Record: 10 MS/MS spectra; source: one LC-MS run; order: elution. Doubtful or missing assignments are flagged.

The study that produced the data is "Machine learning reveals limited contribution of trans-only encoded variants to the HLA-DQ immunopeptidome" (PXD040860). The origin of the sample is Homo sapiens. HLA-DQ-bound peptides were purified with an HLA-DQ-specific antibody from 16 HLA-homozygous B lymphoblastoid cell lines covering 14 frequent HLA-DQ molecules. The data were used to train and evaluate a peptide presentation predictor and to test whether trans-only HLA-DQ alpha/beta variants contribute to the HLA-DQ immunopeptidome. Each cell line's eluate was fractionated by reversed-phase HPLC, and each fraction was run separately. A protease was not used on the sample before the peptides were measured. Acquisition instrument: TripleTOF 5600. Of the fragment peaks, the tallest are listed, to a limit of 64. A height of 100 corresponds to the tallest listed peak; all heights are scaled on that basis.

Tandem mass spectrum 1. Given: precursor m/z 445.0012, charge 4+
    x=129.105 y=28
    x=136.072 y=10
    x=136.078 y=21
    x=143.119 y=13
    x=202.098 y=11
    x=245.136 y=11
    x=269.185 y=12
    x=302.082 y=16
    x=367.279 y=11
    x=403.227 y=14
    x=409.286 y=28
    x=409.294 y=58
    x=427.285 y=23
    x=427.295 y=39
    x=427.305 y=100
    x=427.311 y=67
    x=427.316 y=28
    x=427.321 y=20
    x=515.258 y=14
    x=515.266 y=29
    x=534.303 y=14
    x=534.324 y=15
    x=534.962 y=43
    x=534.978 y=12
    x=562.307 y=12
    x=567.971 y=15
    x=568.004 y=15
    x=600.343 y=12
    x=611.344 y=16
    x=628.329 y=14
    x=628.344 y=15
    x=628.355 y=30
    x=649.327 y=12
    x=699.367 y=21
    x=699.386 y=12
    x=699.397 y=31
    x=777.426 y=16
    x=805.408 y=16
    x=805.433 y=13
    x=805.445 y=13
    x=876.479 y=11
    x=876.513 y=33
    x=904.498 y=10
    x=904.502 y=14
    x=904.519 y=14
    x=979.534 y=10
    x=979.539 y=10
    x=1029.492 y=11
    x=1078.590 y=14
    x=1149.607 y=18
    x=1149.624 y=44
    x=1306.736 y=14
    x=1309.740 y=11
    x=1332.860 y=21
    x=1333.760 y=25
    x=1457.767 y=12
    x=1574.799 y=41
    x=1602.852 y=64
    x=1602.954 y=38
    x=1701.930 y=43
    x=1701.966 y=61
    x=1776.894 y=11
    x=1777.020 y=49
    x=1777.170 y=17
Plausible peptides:
- KAEWLAVKDERLYVG (confidence 90%)
Explained peaks: 979.534 is y8, 1078.590 is y9 +V, 1149.624 is y10 +A, 515.258 is b4, 628.344 is b5 +L, 699.386 is b6 +A, 1602.852 is b13, 534.962 is b13^3, 1701.930 is b14 +V, 567.971 is b14^3, 600.343 is a5, 136.078 is imm(Y)

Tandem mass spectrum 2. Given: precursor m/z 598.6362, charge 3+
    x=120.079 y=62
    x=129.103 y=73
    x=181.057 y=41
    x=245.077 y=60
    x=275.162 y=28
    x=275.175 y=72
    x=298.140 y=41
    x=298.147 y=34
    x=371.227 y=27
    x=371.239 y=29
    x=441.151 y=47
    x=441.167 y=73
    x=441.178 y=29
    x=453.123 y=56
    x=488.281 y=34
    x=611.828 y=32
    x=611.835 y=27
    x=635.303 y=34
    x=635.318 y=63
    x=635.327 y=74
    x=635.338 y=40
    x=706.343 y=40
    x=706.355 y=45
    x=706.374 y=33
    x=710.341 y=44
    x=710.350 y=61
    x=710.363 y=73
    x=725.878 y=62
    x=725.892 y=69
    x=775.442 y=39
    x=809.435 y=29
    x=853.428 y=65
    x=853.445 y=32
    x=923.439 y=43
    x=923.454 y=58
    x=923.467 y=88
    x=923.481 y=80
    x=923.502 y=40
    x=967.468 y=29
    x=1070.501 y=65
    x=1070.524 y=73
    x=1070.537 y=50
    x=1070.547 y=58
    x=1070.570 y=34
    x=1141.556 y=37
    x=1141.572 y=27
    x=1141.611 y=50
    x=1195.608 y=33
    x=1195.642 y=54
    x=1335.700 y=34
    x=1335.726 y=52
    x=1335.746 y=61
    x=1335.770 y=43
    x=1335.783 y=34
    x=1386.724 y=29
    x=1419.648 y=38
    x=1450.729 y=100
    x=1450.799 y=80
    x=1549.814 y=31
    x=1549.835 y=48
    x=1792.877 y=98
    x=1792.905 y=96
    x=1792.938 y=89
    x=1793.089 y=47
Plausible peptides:
- EDVDLRVNFAM(ox)NVGKA (confidence 99%)
Explained peaks: 275.175 is y3 +GKA, 488.281 is y5 +NV, 635.318 is y6 +M(ox), 706.355 is y7 +A, 853.428 is y8 +F, 967.468 is y9 +N, 611.828 is y11^2 +RV, 1335.726 is y12 +L, 1450.729 is y13 +D, 725.878 is y13^2, 1549.814 is y14 +V, 245.077 is b2 +ED, 441.167 is b4-18, 710.350 is b6-18, 923.454 is b8-18, 1070.524 is b9-18, 1141.556 is b10-18, 120.079 is imm(F)

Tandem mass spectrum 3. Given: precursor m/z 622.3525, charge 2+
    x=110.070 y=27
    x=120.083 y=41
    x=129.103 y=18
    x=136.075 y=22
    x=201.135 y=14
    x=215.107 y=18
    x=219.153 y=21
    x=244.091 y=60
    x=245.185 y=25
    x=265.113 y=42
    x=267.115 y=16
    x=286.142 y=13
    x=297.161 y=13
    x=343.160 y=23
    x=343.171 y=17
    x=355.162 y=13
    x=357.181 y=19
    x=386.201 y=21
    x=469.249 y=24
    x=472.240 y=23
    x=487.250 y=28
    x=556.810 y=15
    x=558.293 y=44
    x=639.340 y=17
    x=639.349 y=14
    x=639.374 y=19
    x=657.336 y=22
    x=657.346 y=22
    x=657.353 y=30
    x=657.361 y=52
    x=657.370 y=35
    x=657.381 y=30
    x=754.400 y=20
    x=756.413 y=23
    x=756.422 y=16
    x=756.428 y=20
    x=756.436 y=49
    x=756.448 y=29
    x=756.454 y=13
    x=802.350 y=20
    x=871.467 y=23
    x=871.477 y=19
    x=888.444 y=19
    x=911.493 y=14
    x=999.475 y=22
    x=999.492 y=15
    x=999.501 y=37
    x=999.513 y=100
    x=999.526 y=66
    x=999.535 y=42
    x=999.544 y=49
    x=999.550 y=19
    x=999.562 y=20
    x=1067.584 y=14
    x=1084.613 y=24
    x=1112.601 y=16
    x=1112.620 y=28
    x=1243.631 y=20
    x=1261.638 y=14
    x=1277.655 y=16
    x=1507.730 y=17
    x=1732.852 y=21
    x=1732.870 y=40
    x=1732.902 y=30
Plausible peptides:
- GKEATAVVDQIL (confidence 98%)
Explained peaks: 245.185 is y2 +IL, 386.201 is b4, 487.250 is b5 +T, 558.293 is b6 +A, 657.353 is b7 +V, 756.428 is b8 +V, 871.467 is b9 +D, 999.513 is b10 +Q, 1112.601 is b11 +I, 556.810 is b11^2, 911.493 is y9-18, 297.161 is b3-18, 469.249 is b5-18, 639.349 is b7-18, 1084.613 is a11, 343.160 is int. VDQ, 357.181 is int. DQI

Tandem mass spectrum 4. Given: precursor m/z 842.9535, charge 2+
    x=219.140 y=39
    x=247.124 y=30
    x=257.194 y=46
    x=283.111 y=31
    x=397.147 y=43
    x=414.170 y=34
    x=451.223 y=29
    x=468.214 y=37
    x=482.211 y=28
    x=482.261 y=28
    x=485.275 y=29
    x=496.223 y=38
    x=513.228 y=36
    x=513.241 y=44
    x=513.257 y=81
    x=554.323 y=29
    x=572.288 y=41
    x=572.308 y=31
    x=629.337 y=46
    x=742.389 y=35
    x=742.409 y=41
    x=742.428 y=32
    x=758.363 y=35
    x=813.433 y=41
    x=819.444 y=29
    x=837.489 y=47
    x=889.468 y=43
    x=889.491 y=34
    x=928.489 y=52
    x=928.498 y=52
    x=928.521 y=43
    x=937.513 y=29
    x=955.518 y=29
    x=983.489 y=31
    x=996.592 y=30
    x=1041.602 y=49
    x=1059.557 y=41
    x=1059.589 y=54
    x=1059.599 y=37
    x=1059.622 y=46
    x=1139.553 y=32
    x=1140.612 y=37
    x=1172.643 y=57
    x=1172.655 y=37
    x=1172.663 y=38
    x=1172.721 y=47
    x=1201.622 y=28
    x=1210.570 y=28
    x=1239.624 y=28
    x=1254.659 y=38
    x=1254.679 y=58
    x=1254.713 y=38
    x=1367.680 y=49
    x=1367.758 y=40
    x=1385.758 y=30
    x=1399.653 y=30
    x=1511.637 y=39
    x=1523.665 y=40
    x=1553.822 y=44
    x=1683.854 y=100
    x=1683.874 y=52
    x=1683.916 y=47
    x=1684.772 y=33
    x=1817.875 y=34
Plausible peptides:
- NGQNVIGLKDSQIADI (confidence 99%)
Explained peaks: 247.124 is y2 +DI, 889.468 is y8, 1059.557 is y10 +GL, 1172.655 is y11 +I, 1385.758 is y13 +NV, 414.170 is b4, 513.241 is b5 +V, 1254.659 is b12, 1367.758 is b13 +I, 1553.822 is b15 +AD, 629.337 is y6-17, 1254.679 is y12-17, 283.111 is b3-17, 397.147 is b4-17, 496.223 is b5-17

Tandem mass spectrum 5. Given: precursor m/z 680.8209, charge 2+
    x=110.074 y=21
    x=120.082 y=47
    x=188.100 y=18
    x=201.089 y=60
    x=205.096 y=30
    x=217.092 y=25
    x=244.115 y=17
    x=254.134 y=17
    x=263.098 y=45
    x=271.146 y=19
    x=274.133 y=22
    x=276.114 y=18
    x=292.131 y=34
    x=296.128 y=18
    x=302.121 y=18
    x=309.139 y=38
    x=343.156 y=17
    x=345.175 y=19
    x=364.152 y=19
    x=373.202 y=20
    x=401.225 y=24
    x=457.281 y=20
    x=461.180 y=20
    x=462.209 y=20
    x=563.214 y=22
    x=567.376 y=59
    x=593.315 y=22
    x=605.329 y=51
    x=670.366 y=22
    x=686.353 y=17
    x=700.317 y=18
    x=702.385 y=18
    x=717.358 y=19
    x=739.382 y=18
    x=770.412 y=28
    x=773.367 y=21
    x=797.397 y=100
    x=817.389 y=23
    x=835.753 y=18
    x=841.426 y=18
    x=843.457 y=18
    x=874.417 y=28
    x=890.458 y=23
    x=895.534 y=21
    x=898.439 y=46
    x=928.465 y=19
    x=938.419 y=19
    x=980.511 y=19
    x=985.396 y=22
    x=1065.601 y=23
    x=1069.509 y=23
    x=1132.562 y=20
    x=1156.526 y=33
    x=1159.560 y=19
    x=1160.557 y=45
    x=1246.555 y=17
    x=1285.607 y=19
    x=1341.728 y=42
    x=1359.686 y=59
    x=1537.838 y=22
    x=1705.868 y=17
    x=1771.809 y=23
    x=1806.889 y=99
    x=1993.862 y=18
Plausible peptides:
- AEFDTPGHTLSW (confidence 85%)
Explained peaks: 205.096 is y1 +W, 292.131 is y2 +S, 700.317 is y6, 797.397 is y7 +P, 898.439 is y8 +T, 1160.557 is y10 +FD, 201.089 is b2 +AE, 1069.509 is b10, 1156.526 is b11 +S, 938.419 is b9-18, 364.152 is int. FDT, 593.315 is int. PGHTLS, 110.074 is imm(H), 120.082 is imm(F)

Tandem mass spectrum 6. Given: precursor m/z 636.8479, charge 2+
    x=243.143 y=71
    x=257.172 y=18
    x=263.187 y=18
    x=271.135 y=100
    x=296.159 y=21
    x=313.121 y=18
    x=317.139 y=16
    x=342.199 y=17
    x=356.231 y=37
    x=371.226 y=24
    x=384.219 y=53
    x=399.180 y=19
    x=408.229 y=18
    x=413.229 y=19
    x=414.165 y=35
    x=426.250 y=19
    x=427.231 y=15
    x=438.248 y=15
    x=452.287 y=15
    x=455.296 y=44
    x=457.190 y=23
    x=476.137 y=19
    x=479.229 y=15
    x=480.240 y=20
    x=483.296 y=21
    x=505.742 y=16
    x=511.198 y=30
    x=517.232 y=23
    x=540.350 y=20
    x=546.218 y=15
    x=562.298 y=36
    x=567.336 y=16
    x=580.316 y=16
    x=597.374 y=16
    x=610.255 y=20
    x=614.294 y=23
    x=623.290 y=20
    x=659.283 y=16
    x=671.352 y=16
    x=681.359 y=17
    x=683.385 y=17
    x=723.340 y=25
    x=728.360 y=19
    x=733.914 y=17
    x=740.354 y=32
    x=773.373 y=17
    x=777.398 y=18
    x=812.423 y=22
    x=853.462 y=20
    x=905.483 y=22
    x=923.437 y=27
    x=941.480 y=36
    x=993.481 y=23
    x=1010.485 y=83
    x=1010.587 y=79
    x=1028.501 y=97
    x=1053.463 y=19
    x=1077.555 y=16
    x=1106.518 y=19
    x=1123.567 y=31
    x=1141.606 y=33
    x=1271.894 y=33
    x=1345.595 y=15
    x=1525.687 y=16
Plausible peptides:
- GGGVIVNNTESIL (confidence 99%)
Explained peaks: 562.298 is y5, 271.135 is b4, 384.219 is b5 +I, 483.296 is b6 +V, 812.423 is b9 +NNT, 941.480 is b10 +E, 1028.501 is b11 +S, 1141.606 is b12 +I, 773.373 is y7-17, 580.316 is b7-17, 923.437 is b10-18, 1010.485 is b11-18, 1123.567 is b12-18, 243.143 is a4, 356.231 is a5, 455.296 is a6

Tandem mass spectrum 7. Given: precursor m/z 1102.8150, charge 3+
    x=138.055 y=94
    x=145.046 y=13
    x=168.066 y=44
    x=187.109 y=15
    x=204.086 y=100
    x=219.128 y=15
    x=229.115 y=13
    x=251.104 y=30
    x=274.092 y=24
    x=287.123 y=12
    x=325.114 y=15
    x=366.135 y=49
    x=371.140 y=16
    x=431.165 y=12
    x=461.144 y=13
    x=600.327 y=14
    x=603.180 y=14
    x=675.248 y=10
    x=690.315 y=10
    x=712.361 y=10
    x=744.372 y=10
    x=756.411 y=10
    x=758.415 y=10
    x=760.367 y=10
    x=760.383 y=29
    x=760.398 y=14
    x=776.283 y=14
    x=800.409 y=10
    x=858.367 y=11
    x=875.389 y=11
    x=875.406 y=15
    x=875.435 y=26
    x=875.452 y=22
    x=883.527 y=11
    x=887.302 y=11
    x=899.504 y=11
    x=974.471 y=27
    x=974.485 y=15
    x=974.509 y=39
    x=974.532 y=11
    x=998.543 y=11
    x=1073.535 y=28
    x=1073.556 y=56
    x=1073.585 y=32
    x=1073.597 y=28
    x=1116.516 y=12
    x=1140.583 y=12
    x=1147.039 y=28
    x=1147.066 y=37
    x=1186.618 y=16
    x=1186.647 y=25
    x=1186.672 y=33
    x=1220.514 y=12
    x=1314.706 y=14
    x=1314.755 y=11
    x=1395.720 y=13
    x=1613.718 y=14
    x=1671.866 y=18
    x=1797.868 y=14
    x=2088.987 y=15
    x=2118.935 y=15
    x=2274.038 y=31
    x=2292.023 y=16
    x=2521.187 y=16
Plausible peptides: no reliable match

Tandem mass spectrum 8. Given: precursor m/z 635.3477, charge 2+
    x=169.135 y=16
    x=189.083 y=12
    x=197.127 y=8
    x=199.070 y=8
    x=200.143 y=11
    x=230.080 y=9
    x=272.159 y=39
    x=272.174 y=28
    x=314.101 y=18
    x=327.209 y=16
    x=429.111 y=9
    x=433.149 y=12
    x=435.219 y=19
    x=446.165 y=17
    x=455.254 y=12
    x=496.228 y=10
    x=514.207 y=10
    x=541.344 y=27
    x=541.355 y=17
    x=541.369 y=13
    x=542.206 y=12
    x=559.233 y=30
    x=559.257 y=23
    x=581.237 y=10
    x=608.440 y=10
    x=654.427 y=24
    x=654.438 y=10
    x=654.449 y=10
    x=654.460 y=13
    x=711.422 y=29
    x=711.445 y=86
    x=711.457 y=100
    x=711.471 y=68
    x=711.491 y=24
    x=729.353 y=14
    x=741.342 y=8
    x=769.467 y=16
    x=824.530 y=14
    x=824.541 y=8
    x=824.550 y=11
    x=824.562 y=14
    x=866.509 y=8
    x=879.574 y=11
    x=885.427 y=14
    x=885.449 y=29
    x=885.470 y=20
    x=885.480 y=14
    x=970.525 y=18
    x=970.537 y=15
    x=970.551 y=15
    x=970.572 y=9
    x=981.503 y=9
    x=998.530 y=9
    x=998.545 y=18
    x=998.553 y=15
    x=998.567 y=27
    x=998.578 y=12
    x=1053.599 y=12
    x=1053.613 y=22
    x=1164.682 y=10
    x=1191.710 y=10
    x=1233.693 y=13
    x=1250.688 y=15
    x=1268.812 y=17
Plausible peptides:
- DTDNLGIRIPVG (confidence 99%)
Explained peaks: 272.159 is y3 +PVG, 541.344 is y5 +RI, 654.427 is y6 +I, 711.457 is y7 +G, 824.530 is y8 +L, 1053.599 is y10 +DN, 559.233 is b5, 729.353 is b7 +GI, 885.449 is b8 +R, 998.530 is b9 +I, 199.070 is b2-18, 314.101 is b3-18, 542.206 is b5-17, 981.503 is b9-17, 189.083 is a2, 970.525 is a9, 327.209 is int. GIR

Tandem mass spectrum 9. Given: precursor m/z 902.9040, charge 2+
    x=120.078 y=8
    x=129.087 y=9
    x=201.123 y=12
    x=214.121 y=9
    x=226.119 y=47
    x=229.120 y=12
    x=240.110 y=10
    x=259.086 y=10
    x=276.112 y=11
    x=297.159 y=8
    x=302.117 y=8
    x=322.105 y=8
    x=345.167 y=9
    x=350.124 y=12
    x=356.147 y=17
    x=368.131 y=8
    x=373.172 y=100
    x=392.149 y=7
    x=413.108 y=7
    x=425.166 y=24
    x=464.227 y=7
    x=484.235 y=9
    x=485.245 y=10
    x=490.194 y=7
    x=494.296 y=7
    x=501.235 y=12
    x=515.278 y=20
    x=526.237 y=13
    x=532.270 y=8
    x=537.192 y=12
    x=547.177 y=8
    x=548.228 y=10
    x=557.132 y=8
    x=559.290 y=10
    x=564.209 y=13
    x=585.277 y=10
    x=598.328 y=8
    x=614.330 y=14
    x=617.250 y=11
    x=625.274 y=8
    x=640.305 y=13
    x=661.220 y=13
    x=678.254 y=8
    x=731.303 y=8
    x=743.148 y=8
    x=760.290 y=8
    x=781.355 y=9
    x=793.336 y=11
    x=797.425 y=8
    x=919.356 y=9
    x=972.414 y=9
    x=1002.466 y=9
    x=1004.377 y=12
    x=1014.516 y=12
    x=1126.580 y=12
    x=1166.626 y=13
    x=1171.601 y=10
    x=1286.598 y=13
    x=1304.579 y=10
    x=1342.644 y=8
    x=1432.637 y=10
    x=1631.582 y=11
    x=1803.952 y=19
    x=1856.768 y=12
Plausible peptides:
- DIDNDGFEDVAIGAPQE (confidence 90%)
Explained peaks: 373.172 is y3 +PQE, 501.235 is y5 +GA, 229.120 is b2 +DI, 1304.579 is b12, 1432.637 is b14 +GA, 356.147 is y3-17, 760.290 is b7-17, 201.123 is a2, 226.119 is int. GAP, 297.159 is int. APQ, 392.149 is int. FED

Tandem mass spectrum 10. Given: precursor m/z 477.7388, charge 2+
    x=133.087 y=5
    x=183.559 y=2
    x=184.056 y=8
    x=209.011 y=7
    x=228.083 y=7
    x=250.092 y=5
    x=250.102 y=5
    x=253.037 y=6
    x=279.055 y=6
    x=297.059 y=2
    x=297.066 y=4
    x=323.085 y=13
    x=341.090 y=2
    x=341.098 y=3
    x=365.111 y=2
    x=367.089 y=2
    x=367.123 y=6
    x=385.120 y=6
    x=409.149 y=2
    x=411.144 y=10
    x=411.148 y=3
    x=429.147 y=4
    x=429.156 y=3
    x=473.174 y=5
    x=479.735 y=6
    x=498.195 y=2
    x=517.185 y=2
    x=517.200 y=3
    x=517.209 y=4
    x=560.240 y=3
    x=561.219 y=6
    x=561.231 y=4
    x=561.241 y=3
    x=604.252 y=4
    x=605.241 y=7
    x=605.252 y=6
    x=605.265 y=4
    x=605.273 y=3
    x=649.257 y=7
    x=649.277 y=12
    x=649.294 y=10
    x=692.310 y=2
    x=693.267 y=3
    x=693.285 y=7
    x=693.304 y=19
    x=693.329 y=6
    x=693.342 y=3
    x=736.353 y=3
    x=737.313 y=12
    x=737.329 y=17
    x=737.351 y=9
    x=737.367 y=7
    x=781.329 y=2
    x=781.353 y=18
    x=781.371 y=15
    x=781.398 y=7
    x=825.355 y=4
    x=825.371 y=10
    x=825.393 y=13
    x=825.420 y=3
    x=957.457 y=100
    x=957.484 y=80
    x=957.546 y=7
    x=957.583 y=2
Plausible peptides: not identified